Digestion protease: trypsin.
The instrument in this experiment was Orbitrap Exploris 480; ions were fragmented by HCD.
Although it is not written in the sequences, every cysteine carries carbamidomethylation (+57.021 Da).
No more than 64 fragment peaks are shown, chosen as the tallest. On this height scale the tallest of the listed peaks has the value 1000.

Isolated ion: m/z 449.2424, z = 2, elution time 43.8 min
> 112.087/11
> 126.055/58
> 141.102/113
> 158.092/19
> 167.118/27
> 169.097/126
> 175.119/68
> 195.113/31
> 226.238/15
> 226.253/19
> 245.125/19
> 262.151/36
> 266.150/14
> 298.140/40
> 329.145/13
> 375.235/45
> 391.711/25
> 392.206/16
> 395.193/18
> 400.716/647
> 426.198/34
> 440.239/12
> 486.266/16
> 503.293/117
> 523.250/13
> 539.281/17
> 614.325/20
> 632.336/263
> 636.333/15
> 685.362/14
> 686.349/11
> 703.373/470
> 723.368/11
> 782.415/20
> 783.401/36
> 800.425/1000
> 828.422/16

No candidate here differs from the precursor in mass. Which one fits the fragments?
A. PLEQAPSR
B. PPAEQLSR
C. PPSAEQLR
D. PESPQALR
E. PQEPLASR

Selected: B, PPAEQLSR.

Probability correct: 99%
Fragment assignments: Imm-R-NH3 (112.087), internal PA-CO (141.102), y1-NH3 (158.092), a2 (167.118), internal PA (169.097), y1 (175.119), b2 (195.113), y2-NH3 (245.125), y2 (262.151), b3 (266.150), internal PAE (298.140), internal AEQ (329.145), y3 (375.235), y7-H2O++ (391.711), y7-NH3++ (392.206), b4 (395.193), y7++ (400.716), internal PAEQ (426.198), p-H2O++ (440.239), y4-NH3 (486.266), y4 (503.293), b5 (523.250), internal PAEQL (539.281), y5-H2O (614.325), y5 (632.336), b6 (636.333), y6-H2O (685.362), y6-NH3 (686.349), y6 (703.373), b7 (723.368), y7-H2O (782.415), y7-NH3 (783.401), y7 (800.425)